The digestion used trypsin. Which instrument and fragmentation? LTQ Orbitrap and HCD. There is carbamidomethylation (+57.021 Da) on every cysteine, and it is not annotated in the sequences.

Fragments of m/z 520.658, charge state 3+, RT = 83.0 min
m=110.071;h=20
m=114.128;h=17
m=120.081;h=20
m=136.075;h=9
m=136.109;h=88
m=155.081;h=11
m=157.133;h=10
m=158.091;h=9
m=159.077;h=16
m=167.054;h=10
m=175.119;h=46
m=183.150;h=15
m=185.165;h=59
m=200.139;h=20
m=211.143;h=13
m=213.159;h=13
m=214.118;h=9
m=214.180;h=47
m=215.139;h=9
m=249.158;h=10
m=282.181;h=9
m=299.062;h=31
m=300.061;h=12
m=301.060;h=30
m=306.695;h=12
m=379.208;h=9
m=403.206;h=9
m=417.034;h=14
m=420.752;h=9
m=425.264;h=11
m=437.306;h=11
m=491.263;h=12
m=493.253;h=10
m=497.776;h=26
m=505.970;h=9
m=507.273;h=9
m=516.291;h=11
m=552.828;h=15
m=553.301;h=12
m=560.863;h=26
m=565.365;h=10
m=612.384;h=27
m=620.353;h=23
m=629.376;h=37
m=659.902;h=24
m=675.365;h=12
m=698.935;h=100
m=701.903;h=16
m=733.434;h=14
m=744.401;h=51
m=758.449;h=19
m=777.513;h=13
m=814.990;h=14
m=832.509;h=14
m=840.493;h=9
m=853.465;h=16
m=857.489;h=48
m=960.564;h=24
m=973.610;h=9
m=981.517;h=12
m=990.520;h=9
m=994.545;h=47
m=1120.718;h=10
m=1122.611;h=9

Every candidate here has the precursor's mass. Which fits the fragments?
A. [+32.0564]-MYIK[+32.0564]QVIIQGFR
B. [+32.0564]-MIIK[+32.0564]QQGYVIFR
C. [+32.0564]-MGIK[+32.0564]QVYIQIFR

A = [+32.0564]-MYIK[+32.0564]QVIIQGFR. How many b and y ions match? 10 for A, 2 for B and 2 for C.

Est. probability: 0.90
Labelled peaks:
mz,ion
175.119,y1
379.208,y3
507.273,y4
620.353,y5
733.434,y6
832.509,y7
960.564,y8
1120.718,y9
560.863,y9(2+)
698.935,y11(2+)
158.091,y1-NH3
136.109,a1
437.306,internal YIK[+32.0564]
565.365,internal YIK[+32.0564]Q
120.081,imm(F)
136.075,imm(Y)